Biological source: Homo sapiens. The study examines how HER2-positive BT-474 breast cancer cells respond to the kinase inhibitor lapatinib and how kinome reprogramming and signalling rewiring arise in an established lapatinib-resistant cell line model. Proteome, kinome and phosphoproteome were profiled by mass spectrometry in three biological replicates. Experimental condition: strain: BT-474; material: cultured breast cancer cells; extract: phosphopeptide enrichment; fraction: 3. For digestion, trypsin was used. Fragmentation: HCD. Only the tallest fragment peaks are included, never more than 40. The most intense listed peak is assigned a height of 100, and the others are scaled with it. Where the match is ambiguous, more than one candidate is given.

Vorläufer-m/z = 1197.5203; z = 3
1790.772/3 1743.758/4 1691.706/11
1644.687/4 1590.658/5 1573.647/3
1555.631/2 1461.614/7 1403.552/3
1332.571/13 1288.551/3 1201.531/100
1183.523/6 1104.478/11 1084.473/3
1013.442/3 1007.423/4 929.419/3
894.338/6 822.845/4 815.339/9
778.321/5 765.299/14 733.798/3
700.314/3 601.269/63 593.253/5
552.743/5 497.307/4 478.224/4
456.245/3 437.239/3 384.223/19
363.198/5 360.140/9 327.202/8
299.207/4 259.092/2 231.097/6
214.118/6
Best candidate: (+43.01)-LGLGIDEDDPTADDTSAAVTEEMPPLEGDDDTSR
Conf.: 99%
Other possibilities: n/a
Mass error: +0.5 ppm; Bond coverage: 17 of 33; Species: Homo sapiens; Stretches of unproven order: L1-G2, D6-A18, G28-D29, T32-R34
Ion assignments: 363.198 -> y3, 478.224 -> y4, 593.253 -> y5, 765.299 -> y7, 894.338 -> y8, 1007.423 -> y9, 1104.478 -> y10, 552.743 -> y10++, 1201.531 -> y11, 601.269 -> y11++, 1332.571 -> y12, 1461.614 -> y13, 1590.658 -> y14, 1691.706 -> y15, 1790.772 -> y16, 214.118 -> b2, 327.202 -> b3, 384.223 -> b4, 497.307 -> b5, 1183.523 -> y11-H2O, 299.207 -> a3, 231.097 -> int. TE, 259.092 -> int. EE, 360.140 -> int. TEE, 437.239 -> int. PPLE